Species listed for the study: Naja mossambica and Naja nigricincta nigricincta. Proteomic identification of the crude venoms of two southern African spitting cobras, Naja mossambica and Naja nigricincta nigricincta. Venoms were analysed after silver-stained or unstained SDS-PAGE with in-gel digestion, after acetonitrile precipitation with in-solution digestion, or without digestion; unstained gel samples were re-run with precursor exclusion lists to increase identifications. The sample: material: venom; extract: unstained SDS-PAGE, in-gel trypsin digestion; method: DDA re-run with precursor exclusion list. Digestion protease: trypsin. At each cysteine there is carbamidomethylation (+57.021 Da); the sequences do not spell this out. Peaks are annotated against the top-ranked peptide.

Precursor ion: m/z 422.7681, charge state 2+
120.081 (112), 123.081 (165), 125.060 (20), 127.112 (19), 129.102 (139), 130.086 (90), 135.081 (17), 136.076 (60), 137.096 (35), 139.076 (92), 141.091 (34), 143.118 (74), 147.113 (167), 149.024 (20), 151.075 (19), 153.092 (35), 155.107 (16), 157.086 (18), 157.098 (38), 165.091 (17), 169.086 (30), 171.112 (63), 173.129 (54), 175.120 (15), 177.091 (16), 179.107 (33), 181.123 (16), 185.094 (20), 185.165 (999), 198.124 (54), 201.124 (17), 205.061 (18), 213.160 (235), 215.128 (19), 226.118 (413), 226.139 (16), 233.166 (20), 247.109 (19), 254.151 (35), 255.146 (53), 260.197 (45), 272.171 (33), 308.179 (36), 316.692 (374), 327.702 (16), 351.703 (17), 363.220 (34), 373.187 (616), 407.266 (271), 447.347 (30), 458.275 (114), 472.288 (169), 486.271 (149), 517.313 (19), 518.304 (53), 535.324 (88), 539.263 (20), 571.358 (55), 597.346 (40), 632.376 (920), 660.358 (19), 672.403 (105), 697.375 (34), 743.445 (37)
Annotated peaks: 185.165 (a2); 632.376 (y5); 373.187 (internal PQF); 226.118 (internal PQ); 316.692 (y5^2); 407.266 (y3); 213.160 (b2); 147.113 (y1); 486.271 (internal PQFI); 129.102 (y1-H2O); 120.081 (immonium F); 130.086 (y1-NH3); 535.324 (y4); 198.124 (internal PQ-CO); 260.197 (y2); 308.179 (y5-NH3^2); 517.313 (y4-H2O)
Candidate: IVPQFIK (confident, 99%)
Mods: none
Elemental formula: C42H69N9O9
Backbone bonds with an ion: 5 of 6
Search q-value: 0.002
Protein: Endonuclease domain-containing 1 protein (A0A8C6X9A7)
Precursor neutral mass: 843.522 Da
Specificity: one end was not made by the enzyme
Stretches of unproven order: I1-V2